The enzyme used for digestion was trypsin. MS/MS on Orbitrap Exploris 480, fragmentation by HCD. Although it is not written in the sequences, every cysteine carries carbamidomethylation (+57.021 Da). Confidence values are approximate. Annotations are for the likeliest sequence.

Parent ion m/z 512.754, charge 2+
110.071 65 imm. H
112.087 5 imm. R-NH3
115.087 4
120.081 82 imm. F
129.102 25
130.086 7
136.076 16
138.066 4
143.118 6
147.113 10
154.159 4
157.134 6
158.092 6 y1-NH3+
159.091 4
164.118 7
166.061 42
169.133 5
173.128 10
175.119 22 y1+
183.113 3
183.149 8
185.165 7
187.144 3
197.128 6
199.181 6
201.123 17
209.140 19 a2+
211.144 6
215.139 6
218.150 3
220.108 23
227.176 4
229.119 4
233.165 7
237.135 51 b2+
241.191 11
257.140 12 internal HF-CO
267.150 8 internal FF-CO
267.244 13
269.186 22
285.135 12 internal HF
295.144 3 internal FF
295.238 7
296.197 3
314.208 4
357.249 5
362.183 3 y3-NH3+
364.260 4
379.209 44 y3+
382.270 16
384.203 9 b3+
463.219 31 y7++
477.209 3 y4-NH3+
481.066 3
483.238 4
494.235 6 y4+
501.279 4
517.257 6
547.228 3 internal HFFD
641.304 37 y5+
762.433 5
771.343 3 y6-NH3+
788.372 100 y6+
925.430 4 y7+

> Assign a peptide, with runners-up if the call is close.
VHFFDGFR (firm)

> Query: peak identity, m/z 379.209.
m/z: 379.209 | Ion: y3+ | Description: the last 3 residues (GFR), charge 1+

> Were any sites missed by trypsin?
The peptide contains none.

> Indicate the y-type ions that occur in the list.
y1, y3, y4, y5, y6 and y7.

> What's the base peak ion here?
The ion y6+ gives the peak at m/z 788.372; it corresponds to the last 6 residues (FFDGFR), charge 1+.